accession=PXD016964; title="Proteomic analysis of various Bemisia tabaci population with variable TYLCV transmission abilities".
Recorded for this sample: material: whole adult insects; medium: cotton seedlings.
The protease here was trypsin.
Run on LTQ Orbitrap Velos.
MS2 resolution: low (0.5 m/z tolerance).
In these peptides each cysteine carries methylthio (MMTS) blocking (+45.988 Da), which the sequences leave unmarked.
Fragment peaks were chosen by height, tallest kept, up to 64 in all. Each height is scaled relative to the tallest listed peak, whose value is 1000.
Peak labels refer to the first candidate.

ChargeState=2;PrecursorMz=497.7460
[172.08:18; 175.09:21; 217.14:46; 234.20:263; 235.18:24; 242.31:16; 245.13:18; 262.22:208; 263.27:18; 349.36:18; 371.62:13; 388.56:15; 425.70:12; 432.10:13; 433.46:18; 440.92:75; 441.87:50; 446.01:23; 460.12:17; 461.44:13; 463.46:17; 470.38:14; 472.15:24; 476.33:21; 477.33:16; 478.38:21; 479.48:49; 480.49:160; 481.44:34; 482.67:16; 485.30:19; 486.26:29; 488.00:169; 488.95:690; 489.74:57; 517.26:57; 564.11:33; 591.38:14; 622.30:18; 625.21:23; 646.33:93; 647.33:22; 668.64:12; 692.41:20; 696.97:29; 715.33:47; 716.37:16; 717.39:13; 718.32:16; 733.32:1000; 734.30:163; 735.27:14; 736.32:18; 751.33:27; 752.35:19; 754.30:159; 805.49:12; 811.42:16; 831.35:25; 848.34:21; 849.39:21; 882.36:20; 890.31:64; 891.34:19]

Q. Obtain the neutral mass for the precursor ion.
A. 993.477 Da, obtained as 2 × (m/z − 1.00728).

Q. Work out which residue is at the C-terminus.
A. The residue is lysine (K).

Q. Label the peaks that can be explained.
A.
* 733.32 = y6
* 488.95 = prec-H2O 2+
* 234.20 = a2
* 262.22 = b2
* 734.30 = y6 isotope
* 646.33 = y5
* 440.92 = y7 2+
* 517.26 = y4
* 715.33 = y6-H2O
* 831.35 = b7-NH3
* 647.33 = y5 isotope
* 848.34 = b7

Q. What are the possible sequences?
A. NFSEEQLK (very strong, 99%)

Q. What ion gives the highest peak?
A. Ion: y6. m/z: 733.32. Corresponds to the last 6 residues (SEEQLK), charge 1+.

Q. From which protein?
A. Transgelin (BEMITA_LOCUS3501, A0A9P0F057), residues 152 to 159.